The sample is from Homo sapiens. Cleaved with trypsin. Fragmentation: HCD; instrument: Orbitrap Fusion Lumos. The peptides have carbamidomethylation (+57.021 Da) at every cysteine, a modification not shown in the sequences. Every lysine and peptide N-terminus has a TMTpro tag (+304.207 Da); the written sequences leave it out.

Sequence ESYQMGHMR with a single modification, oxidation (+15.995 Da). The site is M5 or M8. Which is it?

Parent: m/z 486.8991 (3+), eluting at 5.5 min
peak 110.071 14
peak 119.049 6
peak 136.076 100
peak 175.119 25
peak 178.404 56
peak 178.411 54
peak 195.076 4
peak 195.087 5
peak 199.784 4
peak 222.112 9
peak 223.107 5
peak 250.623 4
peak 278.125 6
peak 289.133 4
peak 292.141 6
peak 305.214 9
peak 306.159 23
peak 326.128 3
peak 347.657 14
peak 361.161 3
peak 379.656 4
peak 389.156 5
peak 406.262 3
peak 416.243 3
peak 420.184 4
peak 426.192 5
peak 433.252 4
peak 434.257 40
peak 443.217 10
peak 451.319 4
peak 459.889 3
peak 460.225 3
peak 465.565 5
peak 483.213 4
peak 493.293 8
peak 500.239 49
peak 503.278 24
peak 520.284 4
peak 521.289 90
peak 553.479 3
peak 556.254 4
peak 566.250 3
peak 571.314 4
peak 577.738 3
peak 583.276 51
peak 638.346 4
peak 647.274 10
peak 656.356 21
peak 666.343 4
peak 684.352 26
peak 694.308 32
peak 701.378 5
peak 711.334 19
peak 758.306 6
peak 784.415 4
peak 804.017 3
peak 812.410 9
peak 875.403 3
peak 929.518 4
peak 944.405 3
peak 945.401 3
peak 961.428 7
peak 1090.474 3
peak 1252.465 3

With the modification on M5 there is a fit to y2 at 306.159, y3 at 443.217 and y4 at 500.239; with it on M8 there is not. The modification is placed on M5, which gives ESYQM[+15.9949]GHMR.

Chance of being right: 0.99
Ion assignments: {"imm H": 110.071, "imm Y": 136.076, "y1": 175.119, "internal-GH": 195.087, "y3++": 222.112, "y4++": 250.623, "y2-NH3": 289.133, "cleaved tag": 305.214, "y2": 306.159, "internal-GHM": 326.128, "y6-NH3++": 379.656, "a1": 406.262, "y3-NH3": 426.192, "b1": 434.257, "y3": 443.217, "p-CH4SO+++": 465.565, "y4-NH3": 483.213, "a2": 493.293, "y4": 500.239, "b2-H2O": 503.278, "b2": 521.289, "y5-CH4SO": 583.276, "y5": 647.274, "a3": 656.356, "b3-H2O": 666.343, "b3": 684.352, "y6-CH4SO": 711.334, "y6-NH3": 758.306, "a4": 784.415, "b4": 812.410, "y8-CH4SO": 961.428}